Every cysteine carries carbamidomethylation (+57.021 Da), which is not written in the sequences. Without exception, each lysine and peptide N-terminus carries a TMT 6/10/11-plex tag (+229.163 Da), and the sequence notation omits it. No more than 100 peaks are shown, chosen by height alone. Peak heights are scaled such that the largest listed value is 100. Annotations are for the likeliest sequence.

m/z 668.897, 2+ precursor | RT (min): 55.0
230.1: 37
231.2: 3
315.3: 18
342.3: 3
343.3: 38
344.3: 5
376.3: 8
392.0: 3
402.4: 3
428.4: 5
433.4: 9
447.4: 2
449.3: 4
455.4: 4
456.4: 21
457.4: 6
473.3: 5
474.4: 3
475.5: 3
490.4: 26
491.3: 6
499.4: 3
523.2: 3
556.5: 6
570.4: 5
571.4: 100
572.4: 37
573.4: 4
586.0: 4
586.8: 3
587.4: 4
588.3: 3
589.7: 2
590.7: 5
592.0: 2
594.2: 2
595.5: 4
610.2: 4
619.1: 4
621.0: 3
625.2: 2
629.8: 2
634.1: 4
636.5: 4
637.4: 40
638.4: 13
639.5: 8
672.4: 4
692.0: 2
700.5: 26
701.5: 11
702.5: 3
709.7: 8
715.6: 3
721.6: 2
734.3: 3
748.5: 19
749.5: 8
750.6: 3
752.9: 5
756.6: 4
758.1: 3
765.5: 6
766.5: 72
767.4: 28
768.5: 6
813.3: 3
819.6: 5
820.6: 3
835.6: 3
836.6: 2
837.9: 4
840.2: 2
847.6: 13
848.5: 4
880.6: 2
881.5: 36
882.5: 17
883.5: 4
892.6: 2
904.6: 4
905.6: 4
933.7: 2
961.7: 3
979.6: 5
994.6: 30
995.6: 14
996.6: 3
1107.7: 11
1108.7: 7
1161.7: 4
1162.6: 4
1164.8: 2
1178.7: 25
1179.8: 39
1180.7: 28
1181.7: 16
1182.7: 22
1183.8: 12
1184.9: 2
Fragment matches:
376.3 → y1 +K
433.4 → y2 +G
490.4 → y3 +G
637.4 → y4 +F
766.5 → y5 +E
881.5 → y6 +D
994.6 → y7 +I
343.3 → b1 +L
456.4 → b2 +I
571.4 → b3 +D
700.5 → b4 +E
847.6 → b5 +F
904.6 → b6 +G
961.7 → b7 +G
473.3 → y3-NH3
748.5 → y5-H2O
315.3 → a1
428.4 → a2
672.4 → a4
819.6 → a5
457.4 → b2 isotope
491.3 → y3 isotope
572.4 → b3 isotope
638.4 → y4 isotope
701.5 → b4 isotope
767.4 → y5 isotope
848.5 → b5 isotope
882.5 → y6 isotope
995.6 → y7 isotope
Proposed sequence: LIDEFGGK (prob. 99%)
PTMs: only the fixed ones
Molecular formula: C56[13C]8H103N11[15N]2O17
Monoisotopic mass: 1335.7804 Da
Intensity explained: 59%
Bonds covered: 7 of 7
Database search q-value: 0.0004
Source protein: Rubredoxin-like domain-containing protein (PCAL00307_LOCUS6928, A0A7S3ZRQ4)
Precursor neutral mass: 1335.779 Da
Residues the ladder does not order: none

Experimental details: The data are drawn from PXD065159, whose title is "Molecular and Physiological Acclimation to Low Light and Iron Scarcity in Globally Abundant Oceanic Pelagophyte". The sample is from Pelagomonas calceolata. The sample: strain: CCMP1756; material: cells; medium: Aquil synthetic seawater; mixed conditions: iron replete, deplete and resupply at high and low light, day and night, plus pooled reference; fraction: 9. Digestion protease: trypsin. MS/MS on LTQ Orbitrap Velos, fragmentation by CID. Expect fragment mass errors of up to 0.5 m/z.